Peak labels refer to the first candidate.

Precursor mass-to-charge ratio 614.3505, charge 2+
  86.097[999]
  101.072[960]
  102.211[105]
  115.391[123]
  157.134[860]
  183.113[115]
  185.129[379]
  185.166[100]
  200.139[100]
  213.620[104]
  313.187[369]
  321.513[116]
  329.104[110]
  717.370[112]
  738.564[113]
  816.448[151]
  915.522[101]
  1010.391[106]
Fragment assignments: 86.097 imm L/I, 101.072 imm Q, 157.134 a2, 185.129 b2, 313.187 b3, 717.370 y6, 816.448 y7, 915.522 y8
Possible sequences:
* ALQVVEQAIEK: strong, 90%
Theoretical neutral mass: 1226.6871 Da; Error: -0.5 ppm; Matched intensity: 78%; Cleavages seen: 4 of 10; Precursor neutral mass: 1226.686 Da

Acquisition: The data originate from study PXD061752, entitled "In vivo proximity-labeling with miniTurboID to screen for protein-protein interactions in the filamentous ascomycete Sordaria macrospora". The analysed material came from Sordaria macrospora. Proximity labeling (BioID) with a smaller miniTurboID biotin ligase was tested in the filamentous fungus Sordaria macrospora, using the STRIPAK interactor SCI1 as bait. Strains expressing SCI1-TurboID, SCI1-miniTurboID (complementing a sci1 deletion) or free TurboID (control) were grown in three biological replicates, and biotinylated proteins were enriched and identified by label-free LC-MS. Experimental condition: material: mycelium, biotin affinity-enriched proteins; medium: Biomalt maize medium. Enzyme: trypsin. Instrument | Q Exactive HF. Note that fragments of known charge are reported as if singly charged.